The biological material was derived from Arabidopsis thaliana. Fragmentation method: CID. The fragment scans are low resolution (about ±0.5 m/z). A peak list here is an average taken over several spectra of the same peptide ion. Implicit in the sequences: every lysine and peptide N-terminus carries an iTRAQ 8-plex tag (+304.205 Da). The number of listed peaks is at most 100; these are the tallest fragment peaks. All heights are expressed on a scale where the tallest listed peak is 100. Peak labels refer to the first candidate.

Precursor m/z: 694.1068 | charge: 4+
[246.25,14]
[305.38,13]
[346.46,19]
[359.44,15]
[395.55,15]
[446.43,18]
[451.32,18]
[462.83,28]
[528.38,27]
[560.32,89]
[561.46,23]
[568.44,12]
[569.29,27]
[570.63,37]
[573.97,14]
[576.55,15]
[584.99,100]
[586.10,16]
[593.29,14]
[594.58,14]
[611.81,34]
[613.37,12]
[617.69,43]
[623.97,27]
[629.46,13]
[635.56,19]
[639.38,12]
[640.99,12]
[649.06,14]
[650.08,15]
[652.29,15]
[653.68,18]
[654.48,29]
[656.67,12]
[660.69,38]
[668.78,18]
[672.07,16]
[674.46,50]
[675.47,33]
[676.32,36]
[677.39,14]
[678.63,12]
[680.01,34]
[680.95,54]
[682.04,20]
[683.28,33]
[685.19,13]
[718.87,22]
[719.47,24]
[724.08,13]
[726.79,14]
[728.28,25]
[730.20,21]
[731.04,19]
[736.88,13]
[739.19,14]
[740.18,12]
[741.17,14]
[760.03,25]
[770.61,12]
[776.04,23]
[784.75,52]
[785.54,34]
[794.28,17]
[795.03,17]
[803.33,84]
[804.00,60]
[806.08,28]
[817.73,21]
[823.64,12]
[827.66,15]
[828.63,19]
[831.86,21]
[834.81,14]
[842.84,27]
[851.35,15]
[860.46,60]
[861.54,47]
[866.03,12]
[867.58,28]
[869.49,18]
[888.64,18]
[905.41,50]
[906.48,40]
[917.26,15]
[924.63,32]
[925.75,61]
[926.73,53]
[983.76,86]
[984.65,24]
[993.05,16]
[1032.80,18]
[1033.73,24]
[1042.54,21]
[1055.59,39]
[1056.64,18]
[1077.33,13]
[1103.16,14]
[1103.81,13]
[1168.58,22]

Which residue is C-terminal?
Arginine, written R.

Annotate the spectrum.
- 246.25: y2
- 359.44: y3
- 446.43: y4
- 560.32: y5
- 905.41: y8
- 660.69: y12^2
- 803.33: y15^2
- 925.75: y17^2
- 1103.16: y20^2
- 569.29: b2
- 924.63: b5
- 1055.59: b6
- 1168.58: b7
- 784.75: b11^2
- 983.76: b15-18^2
- 561.46: y5 iso1
- 1056.64: b6 iso1

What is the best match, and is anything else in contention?
TYPEEMIQTGISTIDVMNSIAR (confidence 99%)